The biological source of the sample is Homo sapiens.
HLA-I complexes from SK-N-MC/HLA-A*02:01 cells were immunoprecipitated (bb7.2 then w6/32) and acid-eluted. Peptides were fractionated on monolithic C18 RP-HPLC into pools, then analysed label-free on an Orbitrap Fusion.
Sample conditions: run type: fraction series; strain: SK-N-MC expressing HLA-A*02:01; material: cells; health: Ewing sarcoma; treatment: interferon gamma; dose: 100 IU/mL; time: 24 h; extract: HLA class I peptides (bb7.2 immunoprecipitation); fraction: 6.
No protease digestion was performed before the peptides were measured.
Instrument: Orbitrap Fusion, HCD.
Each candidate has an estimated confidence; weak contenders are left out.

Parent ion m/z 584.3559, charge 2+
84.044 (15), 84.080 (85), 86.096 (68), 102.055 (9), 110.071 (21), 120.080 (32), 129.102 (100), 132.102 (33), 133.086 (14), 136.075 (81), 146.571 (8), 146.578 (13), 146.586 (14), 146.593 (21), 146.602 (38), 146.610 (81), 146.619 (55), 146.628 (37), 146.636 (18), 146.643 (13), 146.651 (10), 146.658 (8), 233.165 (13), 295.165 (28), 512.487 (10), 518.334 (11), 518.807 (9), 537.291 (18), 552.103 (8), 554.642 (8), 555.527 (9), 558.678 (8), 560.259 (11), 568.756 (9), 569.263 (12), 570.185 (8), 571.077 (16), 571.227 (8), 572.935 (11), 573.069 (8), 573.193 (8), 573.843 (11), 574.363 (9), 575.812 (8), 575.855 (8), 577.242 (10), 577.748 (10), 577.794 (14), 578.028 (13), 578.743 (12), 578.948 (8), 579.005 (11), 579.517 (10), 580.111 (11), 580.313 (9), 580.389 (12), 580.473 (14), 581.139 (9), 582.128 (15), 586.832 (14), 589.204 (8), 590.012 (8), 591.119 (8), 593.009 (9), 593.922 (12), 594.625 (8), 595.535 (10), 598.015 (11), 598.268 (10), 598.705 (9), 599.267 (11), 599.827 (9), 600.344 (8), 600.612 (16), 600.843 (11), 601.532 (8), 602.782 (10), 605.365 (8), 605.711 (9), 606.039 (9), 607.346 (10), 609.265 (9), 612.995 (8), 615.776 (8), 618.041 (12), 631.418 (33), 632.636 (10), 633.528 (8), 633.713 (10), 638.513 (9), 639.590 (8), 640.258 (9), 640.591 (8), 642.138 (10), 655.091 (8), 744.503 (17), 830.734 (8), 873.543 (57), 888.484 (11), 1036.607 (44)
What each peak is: y1+ 132.10, y2+ 295.17, y4+ 537.29, b4+ 518.33, b5+ 631.42, b6+ 744.50, b7+ 873.54, b8+ 1036.61, b8++ 518.81, immonium E-H2O 84.04, immonium K-NH3 84.08, immonium L/I 86.10, immonium E 102.06, immonium Y 136.08
Proposed sequence: KLYLILEYL (confidence 99%)
Modified residues: none | Formula: C59H94N10O14 | Matched intensity: 30% | Protein match: Ribosomal protein S6 kinase beta-1 (RPS6KB1, P23443) | Precursor neutral mass: 1166.697 Da | Residues the ladder does not order: K1-L4